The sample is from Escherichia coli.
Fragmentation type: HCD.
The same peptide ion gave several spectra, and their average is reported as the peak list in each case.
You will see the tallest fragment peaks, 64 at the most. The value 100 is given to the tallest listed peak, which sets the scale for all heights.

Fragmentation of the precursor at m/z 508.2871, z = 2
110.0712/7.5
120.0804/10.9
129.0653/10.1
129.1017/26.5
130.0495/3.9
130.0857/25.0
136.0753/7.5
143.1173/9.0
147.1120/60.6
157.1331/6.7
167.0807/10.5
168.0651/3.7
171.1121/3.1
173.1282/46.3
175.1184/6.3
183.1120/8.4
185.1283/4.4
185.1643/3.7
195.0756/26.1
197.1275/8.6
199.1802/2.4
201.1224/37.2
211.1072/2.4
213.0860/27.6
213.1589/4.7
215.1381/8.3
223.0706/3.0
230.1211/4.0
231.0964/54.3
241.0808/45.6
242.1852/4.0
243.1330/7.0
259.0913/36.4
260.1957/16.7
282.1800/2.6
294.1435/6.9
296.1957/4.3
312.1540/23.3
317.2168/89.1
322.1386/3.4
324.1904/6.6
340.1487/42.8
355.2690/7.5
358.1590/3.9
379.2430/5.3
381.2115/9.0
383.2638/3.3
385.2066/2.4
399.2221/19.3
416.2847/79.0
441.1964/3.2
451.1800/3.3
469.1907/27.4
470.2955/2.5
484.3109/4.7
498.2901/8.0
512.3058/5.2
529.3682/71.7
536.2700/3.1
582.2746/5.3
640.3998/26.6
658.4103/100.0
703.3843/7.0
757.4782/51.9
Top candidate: EEVEIVGIK (0.99)
Share of listed intensity explained: 71%
Backbone bonds with an ion: 7 of 8
Residues the ladder does not order: none
Peak assignments:
129.1017,y(1)-18
130.0857,y(1)-17
143.1173,GI-28 internal
147.1120,y(1)
171.1121,GI internal
185.1643,IV-28 internal
213.1589,IV internal
215.1381,EI-28 internal
231.0964,a(2)
241.0808,b(2)-18
242.1852,y(2)-18
243.1330,EI internal
259.0913,b(2)
260.1957,y(2)
317.2168,y(3)
340.1487,b(3)-18
358.1590,b(3)
379.2430,y(7)(2+)
383.2638,IVGI internal
399.2221,EIVG internal
416.2847,y(4)
469.1907,b(4)-18
529.3682,y(5)
582.2746,b(5)-18
640.3998,y(6)-18
658.4103,y(6)
757.4782,y(7)